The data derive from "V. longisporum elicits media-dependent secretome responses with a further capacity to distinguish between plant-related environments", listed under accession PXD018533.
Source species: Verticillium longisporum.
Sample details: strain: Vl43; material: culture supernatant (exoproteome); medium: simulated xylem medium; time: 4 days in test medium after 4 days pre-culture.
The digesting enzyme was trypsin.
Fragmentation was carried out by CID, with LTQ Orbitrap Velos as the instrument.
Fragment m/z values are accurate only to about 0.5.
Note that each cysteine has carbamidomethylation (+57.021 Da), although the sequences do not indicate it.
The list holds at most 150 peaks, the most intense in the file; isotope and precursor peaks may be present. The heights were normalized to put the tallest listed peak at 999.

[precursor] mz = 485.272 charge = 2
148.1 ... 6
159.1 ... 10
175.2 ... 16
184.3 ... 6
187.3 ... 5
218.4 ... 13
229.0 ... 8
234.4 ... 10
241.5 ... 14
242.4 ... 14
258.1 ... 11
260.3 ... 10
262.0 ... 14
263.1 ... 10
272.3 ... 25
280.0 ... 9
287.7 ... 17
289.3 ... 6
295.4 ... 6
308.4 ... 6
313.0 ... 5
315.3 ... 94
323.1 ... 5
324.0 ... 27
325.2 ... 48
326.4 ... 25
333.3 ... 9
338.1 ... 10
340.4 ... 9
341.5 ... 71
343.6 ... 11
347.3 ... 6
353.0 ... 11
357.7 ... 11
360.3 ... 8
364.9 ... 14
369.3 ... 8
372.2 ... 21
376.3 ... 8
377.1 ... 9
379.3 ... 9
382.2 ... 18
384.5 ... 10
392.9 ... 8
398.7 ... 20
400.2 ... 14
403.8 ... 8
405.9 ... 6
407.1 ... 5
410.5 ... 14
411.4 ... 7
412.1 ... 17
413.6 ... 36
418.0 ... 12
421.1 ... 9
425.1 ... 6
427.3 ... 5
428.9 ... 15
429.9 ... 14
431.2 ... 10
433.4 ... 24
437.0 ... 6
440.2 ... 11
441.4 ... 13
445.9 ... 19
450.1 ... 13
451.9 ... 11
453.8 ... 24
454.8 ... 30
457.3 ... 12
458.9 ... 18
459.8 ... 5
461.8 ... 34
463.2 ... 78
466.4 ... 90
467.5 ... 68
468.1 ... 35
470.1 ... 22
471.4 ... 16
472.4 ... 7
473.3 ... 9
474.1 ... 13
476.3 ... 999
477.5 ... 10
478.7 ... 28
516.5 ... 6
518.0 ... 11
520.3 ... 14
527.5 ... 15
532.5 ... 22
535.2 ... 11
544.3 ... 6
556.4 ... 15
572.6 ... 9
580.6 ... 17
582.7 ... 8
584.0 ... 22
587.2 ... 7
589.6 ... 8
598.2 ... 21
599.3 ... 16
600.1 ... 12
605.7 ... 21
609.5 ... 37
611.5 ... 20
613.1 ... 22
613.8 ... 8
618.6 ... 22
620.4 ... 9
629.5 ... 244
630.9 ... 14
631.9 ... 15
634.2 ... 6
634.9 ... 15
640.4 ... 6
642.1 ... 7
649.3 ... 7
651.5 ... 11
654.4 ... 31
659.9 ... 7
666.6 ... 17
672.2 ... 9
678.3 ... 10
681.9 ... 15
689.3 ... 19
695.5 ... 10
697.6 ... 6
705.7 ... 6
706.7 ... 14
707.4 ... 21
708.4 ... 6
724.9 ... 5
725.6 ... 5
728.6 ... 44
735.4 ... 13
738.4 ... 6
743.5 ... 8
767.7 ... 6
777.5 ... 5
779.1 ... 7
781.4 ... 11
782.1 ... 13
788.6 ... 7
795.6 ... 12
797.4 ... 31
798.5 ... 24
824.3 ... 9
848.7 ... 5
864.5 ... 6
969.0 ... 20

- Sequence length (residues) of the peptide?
  8 residues long.

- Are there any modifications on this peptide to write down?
  Modifications to report: none.

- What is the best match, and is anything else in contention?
  QLVPVEER
How sure: highly likely, 95%

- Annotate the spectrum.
  y3	433.4
y4	532.5
y5	629.5
y5^2	315.3
y6	728.6
b3	341.5
prec-H2O^2	476.3

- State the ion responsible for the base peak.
  That peak, m/z 476.3, is prec-H2O^2: the whole peptide after loss of water.

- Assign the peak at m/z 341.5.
  The ion b3 accounts for m/z 341.5: the first 3 residues (QLV), charge 1+.

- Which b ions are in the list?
  b3.

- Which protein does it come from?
  Oxygen-dependent choline dehydrogenase like protein (HYQ45_011973, A0A8I2ZGU3), residues 546 to 553; it is shared, with other genes numbering 1.